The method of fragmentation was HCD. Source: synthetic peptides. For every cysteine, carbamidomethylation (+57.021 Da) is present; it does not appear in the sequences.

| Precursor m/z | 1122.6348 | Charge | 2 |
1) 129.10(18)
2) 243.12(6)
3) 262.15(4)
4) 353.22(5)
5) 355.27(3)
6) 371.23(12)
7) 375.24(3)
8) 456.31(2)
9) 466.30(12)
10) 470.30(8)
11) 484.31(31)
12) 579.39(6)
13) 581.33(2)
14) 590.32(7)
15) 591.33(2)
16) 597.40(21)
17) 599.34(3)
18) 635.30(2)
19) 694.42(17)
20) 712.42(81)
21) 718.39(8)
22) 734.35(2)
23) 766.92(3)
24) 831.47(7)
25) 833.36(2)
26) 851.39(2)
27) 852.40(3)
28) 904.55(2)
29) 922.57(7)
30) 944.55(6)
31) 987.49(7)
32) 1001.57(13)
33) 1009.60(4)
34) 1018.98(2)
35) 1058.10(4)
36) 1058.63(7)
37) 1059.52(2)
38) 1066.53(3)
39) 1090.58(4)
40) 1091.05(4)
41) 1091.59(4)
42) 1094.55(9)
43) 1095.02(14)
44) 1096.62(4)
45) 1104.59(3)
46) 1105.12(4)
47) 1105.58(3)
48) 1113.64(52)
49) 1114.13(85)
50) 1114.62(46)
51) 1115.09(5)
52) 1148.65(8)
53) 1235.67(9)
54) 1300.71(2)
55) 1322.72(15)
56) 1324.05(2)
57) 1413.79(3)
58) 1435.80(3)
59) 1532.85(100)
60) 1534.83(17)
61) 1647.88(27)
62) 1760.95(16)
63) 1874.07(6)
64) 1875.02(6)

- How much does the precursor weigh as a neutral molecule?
  Applying (m/z − 1.00728) × 2 yields 2243.255 Da.

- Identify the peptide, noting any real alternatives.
  ELKILDPISSGFLLQSQLSR
How sure: 99%

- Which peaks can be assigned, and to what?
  {"262.15": "y2+", "353.22": "b3-H2O+", "355.27": "internal-LKI", "371.23": "b3+", "375.24": "y3+", "456.31": "a4+", "466.30": "b4-H2O+", "470.30": "internal-KILD", "484.31": "b4+", "579.39": "b5-H2O+", "590.32": "y5+", "597.40": "b5+", "694.42": "b6-H2O+", "712.42": "b6+", "718.39": "y6+", "766.92": "y14++", "831.47": "y7+", "904.55": "b8-H2O+", "922.57": "b8+", "944.55": "y8+", "1001.57": "y18++", "1009.60": "b9+", "1058.10": "y19++", "1096.62": "b10+", "1113.64": "prec-H2O++", "1114.13": "prec-NH3++", "1148.65": "y10+", "1235.67": "y11+", "1300.71": "b12+", "1322.72": "y12+", "1413.79": "b13+", "1435.80": "y13+", "1532.85": "y14+", "1647.88": "y15+", "1760.95": "y16+", "1874.07": "y17+"}

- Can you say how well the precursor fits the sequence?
  Taking 1122.6335 as the calculated m/z, the error equals +1.1 ppm.